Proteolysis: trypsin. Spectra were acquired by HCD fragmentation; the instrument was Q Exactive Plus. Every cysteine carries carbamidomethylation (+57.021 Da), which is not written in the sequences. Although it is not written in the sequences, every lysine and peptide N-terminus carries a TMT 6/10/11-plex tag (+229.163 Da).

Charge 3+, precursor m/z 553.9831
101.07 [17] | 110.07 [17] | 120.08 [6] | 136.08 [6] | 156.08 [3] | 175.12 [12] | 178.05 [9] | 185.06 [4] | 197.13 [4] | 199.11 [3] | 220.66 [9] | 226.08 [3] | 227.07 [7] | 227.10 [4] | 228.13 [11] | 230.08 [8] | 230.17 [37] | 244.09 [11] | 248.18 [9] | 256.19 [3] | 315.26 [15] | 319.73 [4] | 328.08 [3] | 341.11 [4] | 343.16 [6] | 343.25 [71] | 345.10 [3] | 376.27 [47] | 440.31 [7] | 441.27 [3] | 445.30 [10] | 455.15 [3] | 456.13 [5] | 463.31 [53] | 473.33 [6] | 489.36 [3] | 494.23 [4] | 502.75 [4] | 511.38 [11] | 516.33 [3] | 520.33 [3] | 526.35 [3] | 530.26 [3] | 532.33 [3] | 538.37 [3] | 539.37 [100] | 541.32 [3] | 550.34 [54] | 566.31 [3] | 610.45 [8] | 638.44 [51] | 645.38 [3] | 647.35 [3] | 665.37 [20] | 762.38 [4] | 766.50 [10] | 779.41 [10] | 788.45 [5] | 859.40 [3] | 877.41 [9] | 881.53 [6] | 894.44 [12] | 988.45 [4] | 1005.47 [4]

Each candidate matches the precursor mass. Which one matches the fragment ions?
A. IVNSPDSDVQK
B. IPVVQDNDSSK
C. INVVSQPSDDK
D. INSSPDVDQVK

Choose B, IPVVQDNDSSK. Count the b and y ions that match: 2 for A, 12 for B, 2 for C and 2 for D.

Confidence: near certain, 99%
Fragment annotation: 539.37 is b(3), 343.25 is b(1), 550.34 is y(3), 463.31 is y(2), 638.44 is b(4), 376.27 is y(1), 230.17 is whole tag, 665.37 is y(4), 101.07 is Q immonium, 315.26 is a(1), 894.44 is y(6), 511.38 is a(3), 244.09 is QD internal, 228.13 is VQ internal, 766.50 is b(5), 445.30 is y(2)-H2O, 779.41 is y(5), 877.41 is y(6)-NH3, 230.08 is DN internal, 610.45 is a(4), 440.31 is b(2), 343.16 is VQD internal, 881.53 is b(6), 197.13 is PV internal, 762.38 is y(5)-NH3, 1005.47 is y(7)-NH3, 502.75 is y(7)-H2O^2, 345.10 is DND internal, 532.33 is y(3)-H2O, 647.35 is y(4)-H2O